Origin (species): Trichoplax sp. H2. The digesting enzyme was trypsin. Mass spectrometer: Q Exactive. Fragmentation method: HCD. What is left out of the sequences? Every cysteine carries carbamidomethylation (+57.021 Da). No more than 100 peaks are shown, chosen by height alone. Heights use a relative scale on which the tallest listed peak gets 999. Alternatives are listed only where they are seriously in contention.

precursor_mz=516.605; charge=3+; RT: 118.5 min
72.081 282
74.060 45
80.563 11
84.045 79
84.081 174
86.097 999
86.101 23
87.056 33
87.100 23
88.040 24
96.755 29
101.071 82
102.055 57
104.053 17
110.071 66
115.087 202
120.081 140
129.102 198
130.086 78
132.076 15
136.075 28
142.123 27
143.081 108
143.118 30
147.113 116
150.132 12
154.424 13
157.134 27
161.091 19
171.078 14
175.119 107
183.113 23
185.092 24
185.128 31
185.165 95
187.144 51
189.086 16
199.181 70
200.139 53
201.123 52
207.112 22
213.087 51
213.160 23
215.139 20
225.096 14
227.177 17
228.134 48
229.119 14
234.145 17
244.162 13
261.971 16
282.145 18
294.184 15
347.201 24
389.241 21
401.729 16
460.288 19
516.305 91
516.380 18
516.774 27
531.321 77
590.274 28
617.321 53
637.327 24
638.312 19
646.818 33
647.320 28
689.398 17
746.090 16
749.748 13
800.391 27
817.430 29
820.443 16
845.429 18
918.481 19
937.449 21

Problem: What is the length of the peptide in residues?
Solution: Its length is 13 residues.

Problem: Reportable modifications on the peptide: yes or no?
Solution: The answer is no.

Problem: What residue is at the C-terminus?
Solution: Lysine, i.e. K.

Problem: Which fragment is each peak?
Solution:
* 147.113 = y1 +K
* 74.060 = y1^2
* 294.184 = y2 +F
* 637.327 = y5 +QTN
* 800.391 = y6 +Y
* 937.449 = y7 +H
* 590.274 = y9^2 +NQ
* 646.818 = y10^2 +L
* 143.081 = b2 +AA
* 129.102 = y1-H2O
* 130.086 = y1-NH3
* 638.312 = y10-NH3^2
* 115.087 = a2
* 157.134 = internal AL-CO
* 185.128 = internal AL
* 200.139 = internal LN-CO
* 228.134 = internal LN
* 84.045 = Imm-Q-NH3
* 84.081 = Imm-K-NH3
* 86.097 = Imm-L/I
* 87.056 = Imm-N
* 101.071 = Imm-Q
* 110.071 = Imm-H
* 120.081 = Imm-F
* 136.075 = Imm-Y
* 87.100 = Imm-L/I M+1
* 647.320 = y10^2 M+1

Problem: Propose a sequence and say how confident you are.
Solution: AALLNQHYQTNFK (prob. 0.99)

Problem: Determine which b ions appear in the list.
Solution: b2.